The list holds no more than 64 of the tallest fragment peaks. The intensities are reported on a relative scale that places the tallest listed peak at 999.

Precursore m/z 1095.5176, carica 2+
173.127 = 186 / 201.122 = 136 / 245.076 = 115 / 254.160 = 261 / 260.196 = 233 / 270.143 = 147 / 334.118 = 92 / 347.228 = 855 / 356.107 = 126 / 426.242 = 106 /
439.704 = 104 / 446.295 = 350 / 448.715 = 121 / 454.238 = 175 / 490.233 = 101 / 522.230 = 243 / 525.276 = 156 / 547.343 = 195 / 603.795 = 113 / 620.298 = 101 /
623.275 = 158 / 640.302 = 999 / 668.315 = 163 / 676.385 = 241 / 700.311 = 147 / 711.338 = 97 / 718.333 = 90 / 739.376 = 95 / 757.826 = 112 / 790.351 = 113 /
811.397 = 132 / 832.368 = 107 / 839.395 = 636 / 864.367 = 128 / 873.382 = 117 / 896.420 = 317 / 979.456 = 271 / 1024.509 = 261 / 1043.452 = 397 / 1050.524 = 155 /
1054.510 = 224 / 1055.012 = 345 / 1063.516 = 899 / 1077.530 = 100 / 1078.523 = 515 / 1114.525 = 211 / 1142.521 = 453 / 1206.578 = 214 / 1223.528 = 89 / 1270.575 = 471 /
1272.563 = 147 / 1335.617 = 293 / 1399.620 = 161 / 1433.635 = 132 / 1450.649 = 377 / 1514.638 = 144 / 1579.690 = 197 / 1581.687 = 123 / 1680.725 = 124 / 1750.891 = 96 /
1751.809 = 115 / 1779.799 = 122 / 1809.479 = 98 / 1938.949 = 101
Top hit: RPAEADAQGM(ox)VQEDETVSIK
Match confidence: 99%
PTMs: oxidation on M10 | Bonds covered: 16 of 19 | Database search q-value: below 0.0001 | From protein: Chaperone protein DnaJ (dnaJ, A5F9S3) | Protein positions: 194-213 | Organism: Flavobacterium johnsoniae | Precursor neutral mass: 2189.021 Da | Stretches of unproven order: R1-P2, A3-E4, I19-K20
Ion assignments: 260.196 [y2+]; 347.228 [y3+]; 446.295 [y4+]; 547.343 [y5+]; 676.385 [y6+]; 254.160 [b2+]; 454.238 [b4+]; 525.276 [b5+]; 640.302 [b6+]; 711.338 [b7+]; 839.395 [b8+]; 896.420 [b9+]; 1043.452 [b10+]; 522.230 [b10++]; 1142.521 [b11+]; 1270.575 [b12+]; 1399.620 [b13+]; 700.311 [b13++]; 1514.638 [b14+]; 757.826 [b14++]; 623.275 [b6-NH3+]; 979.456 [b10-CH4SO+]; 1078.523 [b11-CH4SO+]; 1206.578 [b12-CH4SO+]; 1335.617 [b13-CH4SO+]; 1450.649 [b14-CH4SO+]; 1579.690 [b15-CH4SO+]; 1779.799 [b17-CH4SO+]; 426.242 [a4+]; 811.397 [a8+]; 1114.525 [a11+]; 1063.516 [parent-CH4SO++]; 173.127 [internal TV-CO]; 201.122 [internal TV]; 245.076 [internal ED]

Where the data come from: The origin of the sample is Flavobacterium johnsoniae UW101. Recorded for this sample: strain: UW101; material: soluble fraction; extract: SDS-PAGE gel bands, trypsin digest. Protein digestion was performed with trypsin. Analysis was carried out on Orbitrap Fusion Lumos.